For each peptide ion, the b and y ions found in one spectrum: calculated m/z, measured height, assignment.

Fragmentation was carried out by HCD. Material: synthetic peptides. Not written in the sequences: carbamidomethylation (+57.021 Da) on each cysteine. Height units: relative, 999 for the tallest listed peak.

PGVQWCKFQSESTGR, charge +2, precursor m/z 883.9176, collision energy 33
155.081:450 <b2>
175.119:170 <y1>
232.140:100 <y2>
254.150:480 <b3>
382.208:689 <b4>
420.220:290 <y4>
549.263:160 <y5>
568.288:140 <b5>
636.295:380 <y6>
728.318:90 <b6>
757.346:100 <y12²⁺>
764.353:350 <y7>
806.880:170 <y13²⁺>
835.391:120 <y14²⁺>
856.413:150 <b7>
911.422:789 <y8>
1003.482:80 <b8>
1039.517:609 <y9>
1199.547:999 <y10>
1385.627:769 <y11>
1513.685:130 <y12>

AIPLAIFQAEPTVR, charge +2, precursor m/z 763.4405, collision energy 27
175.119:30 <y1>
185.128:50 <b2>
282.181:310 <b3>
395.265:180 <b4>
466.302:150 <b5>
472.288:240 <y4>
474.251:10 <y8²⁺>
579.386:60 <b6>
601.330:110 <y5>
671.380:999 <y12²⁺>
672.367:170 <y6>
726.455:20 <b7>
800.426:150 <y7>
925.551:10 <b9>
947.495:320 <y8>
1060.579:140 <y9>
1131.616:130 <y10>
1244.700:20 <y11>
1341.753:70 <y12>

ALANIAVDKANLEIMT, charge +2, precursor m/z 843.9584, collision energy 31
120.066:90 <y1>
185.128:719 <b2>
251.106:959 <y2>
256.166:350 <b3>
364.190:70 <y3>
370.208:999 <b4>
483.293:789 <b5>
541.304:380 <b11²⁺>
554.330:320 <b6>
597.846:230 <b12²⁺>
653.398:250 <b7>
662.367:230 <b13²⁺>
718.909:60 <b14²⁺>
768.425:140 <b8>
784.429:509 <b15²⁺>
919.492:90 <y8>
967.557:170 <b10>
1034.519:150 <y9>
1081.600:320 <b11>
1133.587:140 <y10>
1194.684:180 <b12>
1204.624:360 <y11>
1317.708:70 <y12>
1323.727:549 <b13>
1431.751:60 <y13>
1436.811:180 <b14>